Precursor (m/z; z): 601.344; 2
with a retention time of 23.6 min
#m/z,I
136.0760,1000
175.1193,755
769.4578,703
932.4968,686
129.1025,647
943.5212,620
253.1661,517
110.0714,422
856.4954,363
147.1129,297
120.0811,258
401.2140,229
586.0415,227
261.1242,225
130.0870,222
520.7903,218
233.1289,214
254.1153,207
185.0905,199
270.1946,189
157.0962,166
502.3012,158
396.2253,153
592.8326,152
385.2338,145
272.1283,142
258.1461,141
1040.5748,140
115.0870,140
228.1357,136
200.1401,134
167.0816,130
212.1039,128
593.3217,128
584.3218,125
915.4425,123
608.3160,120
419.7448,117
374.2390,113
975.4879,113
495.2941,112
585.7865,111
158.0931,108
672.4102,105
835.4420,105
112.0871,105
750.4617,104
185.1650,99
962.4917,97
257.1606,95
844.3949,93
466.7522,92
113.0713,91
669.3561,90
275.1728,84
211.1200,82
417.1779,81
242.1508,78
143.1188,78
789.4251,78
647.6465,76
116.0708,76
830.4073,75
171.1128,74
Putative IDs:
#1 LRPNLGVYNR	secure, 99%
Modifications: none; Theoretical neutral mass: 1200.6727 Da; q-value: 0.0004; Observed mass: 1200.673 Da
Annotated peaks: 175.1193 (y1), 608.3160 (y5), 835.4420 (y7), 932.4968 (y8), 466.7522 (y8^2+), 270.1946 (b2), 750.4617 (b7), 158.0931 (y1-NH3), 253.1661 (b2-NH3), 592.8326 (parent-NH3^2+), 112.0871 (imm. R-NH3), 136.0760 (imm. Y)
Likely co-fragmented peptide: YPSSPAVQVQK [z=2] - 147.1129 (y1), 261.1242 (b2), 275.1728 (y2), 374.2390 (y3), 502.3012 (y4), 672.4102 (y6), 769.4578 (y7), 830.4073 (b8), 856.4954 (y8), 943.5212 (y9), 1040.5748 (y10)

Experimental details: Proteolysis was carried out with trypsin. The method of fragmentation was HCD.